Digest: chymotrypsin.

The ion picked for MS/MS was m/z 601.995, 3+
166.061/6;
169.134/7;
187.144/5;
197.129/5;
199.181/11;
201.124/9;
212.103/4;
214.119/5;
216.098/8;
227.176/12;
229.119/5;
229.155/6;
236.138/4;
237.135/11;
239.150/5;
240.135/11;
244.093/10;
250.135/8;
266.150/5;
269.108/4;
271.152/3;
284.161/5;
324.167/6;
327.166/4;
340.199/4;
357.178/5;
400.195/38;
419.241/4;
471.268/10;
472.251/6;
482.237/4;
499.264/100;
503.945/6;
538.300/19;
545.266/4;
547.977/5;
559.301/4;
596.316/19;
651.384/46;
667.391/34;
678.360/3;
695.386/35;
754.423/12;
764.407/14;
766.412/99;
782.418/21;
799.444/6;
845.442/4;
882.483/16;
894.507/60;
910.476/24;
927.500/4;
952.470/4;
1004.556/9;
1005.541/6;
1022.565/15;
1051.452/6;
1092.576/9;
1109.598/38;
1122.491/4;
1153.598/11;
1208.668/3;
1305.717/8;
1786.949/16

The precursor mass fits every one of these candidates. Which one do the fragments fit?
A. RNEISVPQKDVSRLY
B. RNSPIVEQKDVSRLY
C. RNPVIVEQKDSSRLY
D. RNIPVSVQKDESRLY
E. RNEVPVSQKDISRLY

The answer is RNEVPVSQKDISRLY, option E.

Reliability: near certain
Peak labels: 169.134 int(VP-CO) | 197.129 int(VP) | 201.124 int(IS) | 216.098 int(SQ) | 229.119 int(EV) | 244.093 int(NE) | 250.135 b4 2+ | 266.150 int(PVS-H2O) | 271.152 b2 | 284.161 int(PVS) | 400.195 b3 | 471.268 a4 | 472.251 int(DISR) | 482.237 b4-NH3 | 499.264 b4 | 538.300 y4 | 596.316 b5 | 651.384 y5 | 667.391 a6 | 678.360 b6-NH3 | 695.386 b6 | 754.423 a7 | 764.407 b7-H2O | 766.412 y6 | 782.418 b7 | 882.483 a8 | 894.507 y7 | 910.476 b8 | 1004.556 y8-H2O | 1005.541 y8-NH3 | 1022.565 y8 | 1092.576 y9-NH3 | 1109.598 y9 | 1153.598 b10 | 1208.668 y10 | 1305.717 y11